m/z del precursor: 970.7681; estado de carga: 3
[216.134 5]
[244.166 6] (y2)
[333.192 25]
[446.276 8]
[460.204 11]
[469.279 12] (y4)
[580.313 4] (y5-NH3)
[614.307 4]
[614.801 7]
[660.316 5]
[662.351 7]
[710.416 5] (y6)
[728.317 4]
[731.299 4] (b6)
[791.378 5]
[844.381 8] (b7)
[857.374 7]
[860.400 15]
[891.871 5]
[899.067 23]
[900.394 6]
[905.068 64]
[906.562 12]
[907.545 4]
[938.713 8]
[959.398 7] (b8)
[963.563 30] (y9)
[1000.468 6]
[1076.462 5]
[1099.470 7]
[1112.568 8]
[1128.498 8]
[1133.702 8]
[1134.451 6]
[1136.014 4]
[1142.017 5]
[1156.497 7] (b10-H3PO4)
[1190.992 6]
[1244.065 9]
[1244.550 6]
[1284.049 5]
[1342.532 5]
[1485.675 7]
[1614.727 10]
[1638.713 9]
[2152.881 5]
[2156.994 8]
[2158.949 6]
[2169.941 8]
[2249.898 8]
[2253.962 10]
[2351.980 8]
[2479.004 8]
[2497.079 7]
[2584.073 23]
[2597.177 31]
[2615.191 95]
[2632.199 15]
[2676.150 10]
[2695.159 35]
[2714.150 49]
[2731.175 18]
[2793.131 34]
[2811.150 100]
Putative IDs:
- TREDNDLDS[+79.9663]QVS[+79.9663]QEGLGPVLQPQPK - 90%
Formula: C115H190N34O50P2
Mass error: -0.7 ppm
Intensity explained: 9%
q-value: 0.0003
Organism: Homo sapiens
Order not shown by the fragments: T1-D6, S9-L16, G17-V19, L20-Q21, P22-Q23, P24-K25

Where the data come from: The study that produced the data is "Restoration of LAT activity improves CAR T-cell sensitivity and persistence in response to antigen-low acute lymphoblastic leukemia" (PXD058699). The biological source of the sample is Homo sapiens. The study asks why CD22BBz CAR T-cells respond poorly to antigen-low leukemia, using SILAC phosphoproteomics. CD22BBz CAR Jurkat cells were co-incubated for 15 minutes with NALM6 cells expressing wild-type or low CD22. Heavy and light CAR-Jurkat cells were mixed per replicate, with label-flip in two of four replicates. Proteins were digested with trypsin. The spectra were recorded on Q Exactive HF-X. Charge deconvolution was applied to those fragments whose charge was readable.